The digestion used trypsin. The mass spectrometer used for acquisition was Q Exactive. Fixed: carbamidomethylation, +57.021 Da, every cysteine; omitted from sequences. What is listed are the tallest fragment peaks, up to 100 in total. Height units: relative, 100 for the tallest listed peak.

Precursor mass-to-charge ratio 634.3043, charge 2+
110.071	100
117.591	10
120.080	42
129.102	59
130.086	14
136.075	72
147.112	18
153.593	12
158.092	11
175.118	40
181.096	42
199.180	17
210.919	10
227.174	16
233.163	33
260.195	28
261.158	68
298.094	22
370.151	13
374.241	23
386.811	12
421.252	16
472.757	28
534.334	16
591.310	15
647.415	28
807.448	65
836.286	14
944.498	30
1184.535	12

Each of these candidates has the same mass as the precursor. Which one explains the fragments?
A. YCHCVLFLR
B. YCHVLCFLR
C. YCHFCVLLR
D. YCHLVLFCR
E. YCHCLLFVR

Answer: E, YCHCLLFVR. Ion types: b and y; matched: 5 for A, 4 for B, 4 for C, 4 for D and 7 for E.

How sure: firm
Peak annotations: 110.071 imm(H) | 120.080 imm(F) | 136.075 imm(Y) | 158.092 y1-NH3 | 175.118 y1 | 199.180 internal-LL-CO | 227.174 internal-LL | 233.163 internal-LF-CO | 261.158 internal-LF | 298.094 internal-CH | 374.241 internal-LLF | 421.252 y3 | 472.757 y7 2+ | 534.334 y4 | 647.415 y5 | 807.448 y6 | 944.498 y7